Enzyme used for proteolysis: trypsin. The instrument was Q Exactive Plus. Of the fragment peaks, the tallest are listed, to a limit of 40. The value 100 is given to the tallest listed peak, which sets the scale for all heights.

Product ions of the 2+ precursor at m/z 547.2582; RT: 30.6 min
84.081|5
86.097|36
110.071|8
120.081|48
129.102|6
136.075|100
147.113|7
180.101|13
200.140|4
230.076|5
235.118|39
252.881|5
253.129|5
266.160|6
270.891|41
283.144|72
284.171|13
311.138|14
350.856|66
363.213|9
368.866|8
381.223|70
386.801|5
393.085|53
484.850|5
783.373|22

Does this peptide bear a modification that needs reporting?
No reportable modification.

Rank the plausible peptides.
- YFTWDPHK (95%)

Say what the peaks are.
immonium Y = 136.075, a2 = 283.144, y3 = 381.223, immonium F = 120.081, int. PH = 235.118, y6 = 783.373, b2 = 311.138, y2 = 284.171, y3-H2O = 363.213, immonium H = 110.071, y1 = 147.113, y1-H2O = 129.102, y2-H2O = 266.160, immonium K-NH3 = 84.081

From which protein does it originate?
Neutral alpha-glucosidase AB (XELAEV_18022257mg, A0A974D4G3), residues 494 to 501 (other genes whose proteins hold it: 2).